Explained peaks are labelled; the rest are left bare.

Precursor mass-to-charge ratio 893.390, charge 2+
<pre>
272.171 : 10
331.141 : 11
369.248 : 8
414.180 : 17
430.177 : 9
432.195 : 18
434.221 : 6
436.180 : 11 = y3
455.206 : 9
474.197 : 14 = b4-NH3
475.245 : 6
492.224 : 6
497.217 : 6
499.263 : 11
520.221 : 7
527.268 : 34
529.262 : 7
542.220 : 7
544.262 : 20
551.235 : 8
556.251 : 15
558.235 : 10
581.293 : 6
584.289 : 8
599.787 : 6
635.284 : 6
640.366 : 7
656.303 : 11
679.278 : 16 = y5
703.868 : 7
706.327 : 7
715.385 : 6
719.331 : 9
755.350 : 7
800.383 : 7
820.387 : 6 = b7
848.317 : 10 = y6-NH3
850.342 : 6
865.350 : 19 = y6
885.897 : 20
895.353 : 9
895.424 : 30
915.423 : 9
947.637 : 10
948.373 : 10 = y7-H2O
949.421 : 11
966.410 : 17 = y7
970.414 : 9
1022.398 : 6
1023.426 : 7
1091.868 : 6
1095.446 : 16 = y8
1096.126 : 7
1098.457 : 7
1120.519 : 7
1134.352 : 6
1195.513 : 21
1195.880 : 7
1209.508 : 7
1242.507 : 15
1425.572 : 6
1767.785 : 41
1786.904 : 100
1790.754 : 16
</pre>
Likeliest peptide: QFQSTVETWDQC(+57.02)EK [very likely]
Calculated monoisotopic mass: 1784.7676 Da
Bonds covered: 5 of 13
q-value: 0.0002
From protein: Nesprin-2 (SYNE2, Q8WXH0)
Protein positions: 5804-5817
Taxon: Homo sapiens
Residues the ladder does not order: Q1-V6, D10-Q11, C12-K14

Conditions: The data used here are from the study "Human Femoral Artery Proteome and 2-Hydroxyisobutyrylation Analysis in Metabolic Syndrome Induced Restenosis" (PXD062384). Species: Homo sapiens. Tissue ground in liquid nitrogen, lysed in Triton X-100 buffer with protease inhibitors, acetone precipitated, trypsin digested, reduced and alkylated, desalted on Strata X SPE; Khib peptide enrichment for the modification analysis; timsTOF Pro LC-MS/MS. The protein sample was treated with trypsin for digestion. For these measurements the instrument was timsTOF Pro. Charge deconvolution was applied to those fragments whose charge was readable.